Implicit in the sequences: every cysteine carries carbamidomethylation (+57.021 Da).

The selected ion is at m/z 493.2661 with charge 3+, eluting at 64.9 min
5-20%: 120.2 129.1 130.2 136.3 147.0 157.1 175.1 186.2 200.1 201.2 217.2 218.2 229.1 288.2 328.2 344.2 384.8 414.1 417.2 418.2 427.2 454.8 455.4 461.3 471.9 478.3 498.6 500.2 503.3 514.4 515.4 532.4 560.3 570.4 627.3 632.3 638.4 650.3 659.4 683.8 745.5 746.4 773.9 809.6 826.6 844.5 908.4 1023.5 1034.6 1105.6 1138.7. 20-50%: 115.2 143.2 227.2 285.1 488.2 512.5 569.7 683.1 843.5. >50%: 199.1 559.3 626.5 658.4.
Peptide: LLLDDYLEREAK
P(correct): 0.99
Calculated monoisotopic mass: 1476.7824 Da; Share of listed intensity explained: 43%; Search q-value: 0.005; Observed mass: 1476.776 Da; Residues whose order the peaks leave open: R9-A11
Peaks accounted for: 129.1 y1-18 | 130.2 y1-17 | 136.3 immonium Y | 147.0 y1 | 199.1 a2 | 227.2 b2 | 454.8 y7^2 | 455.4 b4 | 488.2 b8^2 | 503.3 y4 | 512.5 y8^2 | 569.7 y9^2 | 570.4 b5 | 626.5 y10^2 | 632.3 y5 | 683.1 y11^2 | 745.5 y6 | 746.4 y6 13C | 908.4 y7 | 1023.5 y8 | 1138.7 y9

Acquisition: Organism: Methylorubrum extorquens PA1. Proteolysis: trypsin. Spectra were recorded on Orbitrap Fusion using HCD fragmentation. Low-resolution MS/MS; allow 0.5 m/z on fragment masses.